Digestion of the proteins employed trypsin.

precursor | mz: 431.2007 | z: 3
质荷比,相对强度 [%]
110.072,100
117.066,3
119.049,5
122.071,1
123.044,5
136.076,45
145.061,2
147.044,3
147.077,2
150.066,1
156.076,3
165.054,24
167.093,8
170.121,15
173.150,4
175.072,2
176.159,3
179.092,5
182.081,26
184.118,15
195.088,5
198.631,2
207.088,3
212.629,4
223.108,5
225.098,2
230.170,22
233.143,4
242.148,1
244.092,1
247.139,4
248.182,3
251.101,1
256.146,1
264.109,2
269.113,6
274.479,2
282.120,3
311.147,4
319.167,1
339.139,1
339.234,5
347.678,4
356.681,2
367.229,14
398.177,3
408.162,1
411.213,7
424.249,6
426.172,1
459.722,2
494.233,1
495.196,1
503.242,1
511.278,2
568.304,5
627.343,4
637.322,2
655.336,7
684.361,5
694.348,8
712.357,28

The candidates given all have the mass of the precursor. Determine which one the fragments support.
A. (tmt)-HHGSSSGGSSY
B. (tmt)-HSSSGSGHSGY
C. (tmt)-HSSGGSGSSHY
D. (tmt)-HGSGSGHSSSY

Best fit: D

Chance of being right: 99%
Ions assigned: 110.072 (imm. H) | 136.076 (imm. Y) | 712.357 (b6) | 182.081 (y1) | 230.170 (tag ion) | 184.118 (b1(2+)) | 367.229 (b1) | 167.093 (internal GH-CO) | 694.348 (b6-H2O) | 655.336 (b5) | 424.249 (b2) | 269.113 (y2) | 684.361 (a6) | 339.234 (a1) | 568.304 (b4) | 195.088 (internal GH) | 247.139 (b3-H2O(2+)) | 212.629 (b2(2+)) | 347.678 (b6-H2O(2+)) | 627.343 (a5) | 207.088 (internal HS-H2O) | 117.066 (internal GS-CO) | 282.120 (internal SGH) | 356.681 (b6(2+)) | 511.278 (b3) | 145.061 (internal GS) | 147.077 (internal SS-CO) | 225.098 (internal HS) | 264.109 (internal SGH-H2O) | 175.072 (internal SS) | 459.722 (b8-H2O(2+)) | 637.322 (b5-H2O) | 319.167 (b5-H2O(2+)) | 256.146 (b3(2+)) | 503.242 (b9-H2O(2+)) | 251.101 (y2-H2O) | 339.139 (internal GSGH)